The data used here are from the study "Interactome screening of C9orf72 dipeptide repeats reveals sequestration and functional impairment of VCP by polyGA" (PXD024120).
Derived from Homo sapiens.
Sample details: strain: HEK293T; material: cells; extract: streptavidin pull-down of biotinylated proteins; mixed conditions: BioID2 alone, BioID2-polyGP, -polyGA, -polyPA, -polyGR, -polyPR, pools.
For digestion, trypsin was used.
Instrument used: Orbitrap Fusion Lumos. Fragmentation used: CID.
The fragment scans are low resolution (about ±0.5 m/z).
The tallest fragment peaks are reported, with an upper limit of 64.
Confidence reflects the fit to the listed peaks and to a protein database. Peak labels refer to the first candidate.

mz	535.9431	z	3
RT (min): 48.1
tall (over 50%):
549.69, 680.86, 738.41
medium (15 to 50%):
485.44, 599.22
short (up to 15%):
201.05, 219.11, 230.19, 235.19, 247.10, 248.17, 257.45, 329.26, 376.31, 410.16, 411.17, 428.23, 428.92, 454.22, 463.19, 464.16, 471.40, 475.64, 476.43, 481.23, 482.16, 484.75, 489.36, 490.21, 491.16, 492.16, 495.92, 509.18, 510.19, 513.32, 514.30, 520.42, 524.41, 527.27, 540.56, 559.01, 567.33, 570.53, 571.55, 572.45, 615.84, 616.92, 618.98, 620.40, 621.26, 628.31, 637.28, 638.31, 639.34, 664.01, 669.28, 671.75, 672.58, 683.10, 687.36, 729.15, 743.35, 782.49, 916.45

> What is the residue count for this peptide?
It contains 11 residues.

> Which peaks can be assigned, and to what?
376.31 y1 +K[TMT6plex]; 513.32 y2 +H; 428.23 y5++ +NID; 484.75 y6++ +I; 549.69 y7++ +E; 599.22 y8++ +V; 680.86 y9++ +Y; 247.10 b2 +MD; 410.16 b3 +Y; 509.18 b4 +V; 638.31 b5 +E; 219.11 a2; 411.17 b3 13C; 639.34 b5 13C

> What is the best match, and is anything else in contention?
MDYVEINIDHK[TMT6plex]
Match probability: 99%
Other possibilities: none close

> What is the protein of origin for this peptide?
Vigilin (HDLBP, Q00341), residues 435 to 445.

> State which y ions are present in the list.
y1, y2, y5, y6, y7, y8 and y9.